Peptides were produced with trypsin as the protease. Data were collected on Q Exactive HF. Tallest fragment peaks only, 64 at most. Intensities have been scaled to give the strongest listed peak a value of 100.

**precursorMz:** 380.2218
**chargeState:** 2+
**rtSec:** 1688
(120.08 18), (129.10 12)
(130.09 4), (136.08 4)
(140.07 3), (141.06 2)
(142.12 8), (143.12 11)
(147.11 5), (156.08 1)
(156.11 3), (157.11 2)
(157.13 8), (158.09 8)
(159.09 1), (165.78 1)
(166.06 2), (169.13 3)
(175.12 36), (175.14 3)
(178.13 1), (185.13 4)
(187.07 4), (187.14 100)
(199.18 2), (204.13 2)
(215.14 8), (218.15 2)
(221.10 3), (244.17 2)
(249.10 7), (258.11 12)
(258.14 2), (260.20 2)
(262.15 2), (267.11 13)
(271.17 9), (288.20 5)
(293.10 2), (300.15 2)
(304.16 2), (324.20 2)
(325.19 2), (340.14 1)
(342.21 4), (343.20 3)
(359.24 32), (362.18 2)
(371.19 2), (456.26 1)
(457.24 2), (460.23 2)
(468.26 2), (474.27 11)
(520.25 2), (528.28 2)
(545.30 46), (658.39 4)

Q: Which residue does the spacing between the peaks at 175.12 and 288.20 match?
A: The gap amounts to 113.08; the matching residue is leucine or isoleucine (L/I) at residue mass 113.08.

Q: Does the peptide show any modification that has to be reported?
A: Yes, the following: deamidation on N4.

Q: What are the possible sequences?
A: TLAN[Deamidated]AIR
Confidence: 0.99

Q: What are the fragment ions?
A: 187.14 -> a2, 545.30 -> y5, 175.12 -> y1, 359.24 -> y3, 258.11 -> internal-AN[Deamidated]A, 474.27 -> y4, 271.17 -> y2-NH3, 157.13 -> internal-LA-CO, 158.09 -> y1-NH3, 215.14 -> b2, 288.20 -> y2, 658.39 -> y6, 342.21 -> y3-NH3, 187.07 -> internal-AN[Deamidated], 185.13 -> internal-LA, 528.28 -> y5-NH3, 371.19 -> internal-LAN[Deamidated]A, 457.24 -> y4-NH3, 300.15 -> internal-LAN[Deamidated], 157.11 -> y1-H2O

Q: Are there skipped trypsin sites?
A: Zero.

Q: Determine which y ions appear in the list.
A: y1, y2, y3, y4, y5 and y6.

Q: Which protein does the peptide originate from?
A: Transketolase (tktA, B4EUH6, Proteus mirabilis), residues 6 to 12.

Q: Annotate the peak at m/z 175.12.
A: For m/z 175.12, the assignment is y1: the last residue (R), charge 1+.